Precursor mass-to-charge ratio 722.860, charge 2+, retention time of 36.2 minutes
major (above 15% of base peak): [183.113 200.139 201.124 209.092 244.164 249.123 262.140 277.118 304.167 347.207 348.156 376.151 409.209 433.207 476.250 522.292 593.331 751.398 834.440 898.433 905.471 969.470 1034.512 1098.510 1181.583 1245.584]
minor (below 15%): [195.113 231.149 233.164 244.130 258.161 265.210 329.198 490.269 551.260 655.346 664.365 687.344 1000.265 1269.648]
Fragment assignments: 200.139 b2, 1181.583 y11-CH4SO, 1245.584 y11, 905.471 y9-CH4SO, 409.209 y3, 522.292 y4, 262.140 y2, 1034.512 y10-CH4SO, 1098.510 y10, 277.118 int. FE, 751.398 y7, 969.470 y9, 347.207 b3, 593.331 y5, 898.433 y8, 834.440 y8-CH4SO, 249.123 int. FE-CO, 348.156 int. FEA, 183.113 b2-NH3, 476.250 b4, 655.346 y12-CH4SO^2+, 687.344 y12^2+, 244.130 y2-H2O, 664.365 y6, 329.198 b3-H2O
Putative peptide: AKFEAM(ox)SAALFDK, probability 0.99
Modifications: oxidation on M6; Theoretical neutral mass: 1443.7068 Da; Backbone bonds with an ion: 11 of 12; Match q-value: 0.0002; From protein: Chaperone protein DnaK (dnaK, Q8KEP3); Protein's organism: Chlorobaculum tepidum; Order taken from the database: D12-K13

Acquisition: This sample is of Chlorobaculum tepidum TLS origin. Recorded for this sample: material: extracellular sulfur globules; time: 20 hours post incubation. Enzyme: trypsin. Fragmentation: HCD.